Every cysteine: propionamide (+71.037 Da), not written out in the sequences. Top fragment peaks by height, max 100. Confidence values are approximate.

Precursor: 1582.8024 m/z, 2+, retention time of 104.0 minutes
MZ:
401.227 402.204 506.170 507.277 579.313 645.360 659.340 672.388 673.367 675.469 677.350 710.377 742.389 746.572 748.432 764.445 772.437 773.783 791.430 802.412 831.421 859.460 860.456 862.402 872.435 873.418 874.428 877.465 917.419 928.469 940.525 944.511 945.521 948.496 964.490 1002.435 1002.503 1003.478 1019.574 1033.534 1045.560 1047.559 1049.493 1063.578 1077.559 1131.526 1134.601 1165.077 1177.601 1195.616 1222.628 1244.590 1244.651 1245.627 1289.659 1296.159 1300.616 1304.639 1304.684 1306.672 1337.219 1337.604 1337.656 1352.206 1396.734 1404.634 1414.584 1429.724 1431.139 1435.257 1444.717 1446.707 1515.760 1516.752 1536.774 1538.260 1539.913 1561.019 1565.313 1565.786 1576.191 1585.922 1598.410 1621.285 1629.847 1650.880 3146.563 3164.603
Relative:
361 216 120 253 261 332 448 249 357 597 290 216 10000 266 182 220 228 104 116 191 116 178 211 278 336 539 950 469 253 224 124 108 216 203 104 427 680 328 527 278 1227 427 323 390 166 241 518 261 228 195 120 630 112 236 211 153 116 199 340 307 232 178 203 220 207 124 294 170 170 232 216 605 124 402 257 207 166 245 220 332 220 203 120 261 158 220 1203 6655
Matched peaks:
| m/z | ion |
|---|---|
| 659.340 | b6-H2O |
| 677.350 | b6 |
| 742.389 | y6 |
| 772.437 | b7-H2O |
| 859.460 | b8-H2O |
| 873.418 | y7 |
| 877.465 | b8 |
| 964.490 | b9 |
| 1045.560 | b10-H2O |
| 1063.578 | b10 |
| 1131.526 | y9 |
| 1134.601 | b11 |
| 1244.590 | y10 |
| 1244.651 | y23^2 |
| 1304.684 | b13-H2O |
| 1444.717 | y12 |
| 1515.760 | y13 |
| 1536.774 | b15 |
| 1538.260 | y28-H2O^2 |
| 3164.603 | prec |
Suggested sequence: AVEYLTLSSVASTDVLATVLEEMPPFPER 0.90
Molecular formula: C142H226N32O47S; Mass error: -3.0 ppm; Cleavages seen: 12 of 28; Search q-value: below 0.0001; Source protein: AP-2 complex subunit alpha-1 (AP2A1, O95782)

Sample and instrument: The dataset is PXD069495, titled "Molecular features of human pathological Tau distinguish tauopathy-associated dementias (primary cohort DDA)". The sample was taken from Homo sapiens. The sample: material: cerebral cortex; clinical group: chronic traumatic encephalopathy; extract: sarkosyl-insoluble fraction. Protein cleavage by trypsin. Tandem mass spectra were obtained on timsTOF Pro.